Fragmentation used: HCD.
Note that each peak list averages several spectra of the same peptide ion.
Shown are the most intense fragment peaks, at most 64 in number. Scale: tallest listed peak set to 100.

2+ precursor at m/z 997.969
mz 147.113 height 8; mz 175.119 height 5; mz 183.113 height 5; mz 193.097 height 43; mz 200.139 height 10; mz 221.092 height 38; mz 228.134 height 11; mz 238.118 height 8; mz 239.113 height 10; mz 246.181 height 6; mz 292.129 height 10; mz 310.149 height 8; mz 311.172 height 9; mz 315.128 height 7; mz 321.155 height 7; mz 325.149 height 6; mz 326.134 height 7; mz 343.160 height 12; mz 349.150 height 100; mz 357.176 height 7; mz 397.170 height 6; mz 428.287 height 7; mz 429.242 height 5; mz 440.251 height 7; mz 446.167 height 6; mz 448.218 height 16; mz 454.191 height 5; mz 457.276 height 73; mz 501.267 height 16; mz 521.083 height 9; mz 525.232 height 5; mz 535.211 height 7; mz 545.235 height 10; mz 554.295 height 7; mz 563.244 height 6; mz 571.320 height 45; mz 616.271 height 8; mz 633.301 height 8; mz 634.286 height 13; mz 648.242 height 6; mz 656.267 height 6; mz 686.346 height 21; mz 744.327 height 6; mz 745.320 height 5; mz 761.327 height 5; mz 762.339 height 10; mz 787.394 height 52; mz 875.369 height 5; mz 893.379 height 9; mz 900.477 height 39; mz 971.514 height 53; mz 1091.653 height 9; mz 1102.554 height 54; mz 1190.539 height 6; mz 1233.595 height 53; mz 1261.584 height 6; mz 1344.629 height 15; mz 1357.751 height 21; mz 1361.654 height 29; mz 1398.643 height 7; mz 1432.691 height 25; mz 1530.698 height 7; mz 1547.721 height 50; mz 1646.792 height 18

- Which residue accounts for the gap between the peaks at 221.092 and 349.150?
  Gap 128.058: glutamine (Q), residue mass 128.059.

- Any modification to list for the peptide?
  Yes. On the peptide: deamidation on N5.

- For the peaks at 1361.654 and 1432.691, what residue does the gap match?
  The distance between the peaks is 71.037, which fits the residue mass of alanine (A), 71.037.

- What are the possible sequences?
  GYQVN(+0.98)AQMMALTDNPNVK
How sure: high

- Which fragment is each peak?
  {"147.113": "y(1)", "193.097": "a(2)", "200.139": "internal-QV-CO", "221.092": "b(2)", "228.134": "internal-QV", "246.181": "y(2)", "292.129": "internal-YQ", "311.172": "internal-PNV", "315.128": "internal-N(+0.98)AQ", "321.155": "a(3)", "343.160": "internal-QVN(+0.98)", "349.150": "b(3)", "440.251": "y(4)-NH3", "446.167": "internal-N(+0.98)AQM", "448.218": "b(4)", "457.276": "y(4)", "545.235": "b(5)-H2O", "554.295": "y(5)-NH3", "563.244": "b(5)", "571.320": "y(5)", "616.271": "b(6)-H2O", "634.286": "b(6)", "686.346": "y(6)", "744.327": "b(7)-H2O", "745.320": "b(7)-NH3", "762.339": "b(7)", "787.394": "y(7)", "875.369": "b(8)-H2O", "893.379": "b(8)", "900.477": "y(8)", "971.514": "y(9)", "1102.554": "y(10)", "1190.539": "b(11)-H2O", "1233.595": "y(11)", "1344.629": "y(12)-NH3", "1361.654": "y(12)", "1432.691": "y(13)", "1530.698": "y(14)-NH3", "1547.721": "y(14)", "1646.792": "y(15)"}

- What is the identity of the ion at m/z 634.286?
  Peak at m/z 634.286, assigned b(6): the first 6 residues (GYQVNA), charge 1+.

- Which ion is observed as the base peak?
  At m/z 349.150 the ion is b(3), which denotes the first 3 residues (GYQ), charge 1+.

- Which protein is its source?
  Ornithine carbamoyltransferase subunit F (argF, P06960), residues 253 to 270.

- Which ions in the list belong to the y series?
  y1, y2, y4, y5, y6, y7, y8, y9, y10, y11, y12, y13, y14 and y15.